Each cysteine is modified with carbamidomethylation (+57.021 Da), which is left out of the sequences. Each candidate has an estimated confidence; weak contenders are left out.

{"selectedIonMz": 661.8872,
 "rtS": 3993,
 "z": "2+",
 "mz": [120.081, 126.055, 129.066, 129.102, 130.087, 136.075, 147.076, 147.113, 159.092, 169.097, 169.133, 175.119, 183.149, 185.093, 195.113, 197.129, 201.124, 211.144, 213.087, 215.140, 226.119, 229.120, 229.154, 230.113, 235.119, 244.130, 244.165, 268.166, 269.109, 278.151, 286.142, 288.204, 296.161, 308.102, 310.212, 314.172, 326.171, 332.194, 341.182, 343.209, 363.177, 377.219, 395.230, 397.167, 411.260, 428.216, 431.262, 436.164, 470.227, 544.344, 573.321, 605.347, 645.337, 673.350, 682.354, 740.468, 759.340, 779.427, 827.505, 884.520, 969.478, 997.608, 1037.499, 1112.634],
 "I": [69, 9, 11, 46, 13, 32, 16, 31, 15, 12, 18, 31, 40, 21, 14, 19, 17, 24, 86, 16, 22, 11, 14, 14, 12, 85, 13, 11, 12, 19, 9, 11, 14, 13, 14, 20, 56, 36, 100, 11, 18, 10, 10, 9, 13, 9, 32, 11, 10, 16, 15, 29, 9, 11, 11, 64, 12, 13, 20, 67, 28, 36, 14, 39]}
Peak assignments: {"147.113": "y1 +K", "332.194": "y3 +GQ", "431.262": "y4 +V", "544.344": "y5 +I", "740.468": "y7 +PV", "827.505": "y8 +S", "884.520": "y9 +G", "997.608": "y10 +L", "1112.634": "y11 +D", "605.347": "y12++ +P", "211.144": "b2 +LP", "326.171": "b3 +D", "779.427": "b8", "129.102": "y1-H2O", "130.087": "y1-NH3", "183.149": "a2", "286.142": "internal-DLG", "310.212": "internal-PVI", "341.182": "internal-GSPV", "470.227": "internal-PDLGS"}
Interpretation: LPDLGSPVIVGQK
How sure: 0.99
Error: -0.5 ppm
Bond coverage: 10 of 12
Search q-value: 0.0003
Precursor neutral mass: 1321.760 Da

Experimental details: Species of origin: Sporothrix sp. Proteins were digested with trypsin. Precursors were fragmented using HCD; instrument: Orbitrap Exploris 480.